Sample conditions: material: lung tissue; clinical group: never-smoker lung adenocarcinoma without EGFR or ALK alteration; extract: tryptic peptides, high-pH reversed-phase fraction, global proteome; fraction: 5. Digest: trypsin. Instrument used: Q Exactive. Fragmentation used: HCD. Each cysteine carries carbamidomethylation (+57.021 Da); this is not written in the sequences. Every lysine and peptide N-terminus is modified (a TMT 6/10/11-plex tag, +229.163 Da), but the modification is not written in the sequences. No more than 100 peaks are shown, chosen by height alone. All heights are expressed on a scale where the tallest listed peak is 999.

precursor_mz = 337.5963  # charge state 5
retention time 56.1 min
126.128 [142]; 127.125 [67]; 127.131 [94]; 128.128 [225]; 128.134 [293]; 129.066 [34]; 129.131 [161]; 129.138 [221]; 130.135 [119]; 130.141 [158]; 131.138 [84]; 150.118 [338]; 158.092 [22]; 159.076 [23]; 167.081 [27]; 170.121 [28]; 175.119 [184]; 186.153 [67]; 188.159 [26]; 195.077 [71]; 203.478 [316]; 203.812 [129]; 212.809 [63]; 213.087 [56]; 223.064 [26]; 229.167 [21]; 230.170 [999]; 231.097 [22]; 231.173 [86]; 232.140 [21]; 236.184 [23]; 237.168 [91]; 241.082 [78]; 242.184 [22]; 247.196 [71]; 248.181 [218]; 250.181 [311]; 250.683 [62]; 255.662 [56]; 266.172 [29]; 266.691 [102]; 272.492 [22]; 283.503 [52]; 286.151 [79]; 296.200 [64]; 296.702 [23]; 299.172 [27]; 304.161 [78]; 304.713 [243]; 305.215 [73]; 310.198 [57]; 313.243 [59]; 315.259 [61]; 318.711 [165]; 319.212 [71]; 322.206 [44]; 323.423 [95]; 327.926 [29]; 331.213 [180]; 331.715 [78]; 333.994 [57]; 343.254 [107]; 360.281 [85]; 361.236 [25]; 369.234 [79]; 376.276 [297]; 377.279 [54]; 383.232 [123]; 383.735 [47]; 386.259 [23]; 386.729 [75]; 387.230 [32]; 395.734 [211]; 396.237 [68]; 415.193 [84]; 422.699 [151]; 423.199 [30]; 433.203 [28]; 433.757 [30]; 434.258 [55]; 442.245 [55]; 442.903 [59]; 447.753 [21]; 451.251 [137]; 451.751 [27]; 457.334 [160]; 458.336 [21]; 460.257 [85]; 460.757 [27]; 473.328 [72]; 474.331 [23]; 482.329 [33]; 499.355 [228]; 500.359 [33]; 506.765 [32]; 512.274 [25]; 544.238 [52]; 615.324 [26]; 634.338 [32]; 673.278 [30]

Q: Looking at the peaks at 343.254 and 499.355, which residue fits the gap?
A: Measured gap 156.101 versus residue mass 156.101: a match to arginine (R).

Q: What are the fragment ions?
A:
376.276,y1 +K
266.691,y2(2+) +R
331.213,y3(2+) +E
395.734,y4(2+) +E
460.257,y5(2+) +E
343.254,b1 +L
499.355,b2 +R
250.181,b2(2+)
318.711,b3(2+) +H
212.809,b3(3+)
383.232,b4(2+) +E
447.753,b5(2+) +E
512.274,b6(2+) +E
322.206,y3-18(2+)
386.729,y4-18(2+)
451.251,y5-18(2+)
482.329,b2-17
310.198,b3-17(2+)
315.259,a1
333.994,precursor-18(5+)
415.193,int. EER
544.238,int. EEER
230.170,tag ion
126.128,reporter
127.125,reporter
127.131,reporter
128.128,reporter
128.134,reporter
129.131,reporter
129.138,reporter
130.135,reporter
130.141,reporter
131.138,reporter
231.173,tag ion isotope
250.683,b2(2+) isotope
319.212,b3(2+) isotope
331.715,y3(2+) isotope
377.279,y1 isotope
383.735,b4(2+) isotope
387.230,y4-18(2+) isotope
396.237,y4(2+) isotope
451.751,y5-18(2+) isotope
460.757,y5(2+) isotope
500.359,b2 isotope

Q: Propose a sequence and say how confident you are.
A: LRHEEEERK (99%)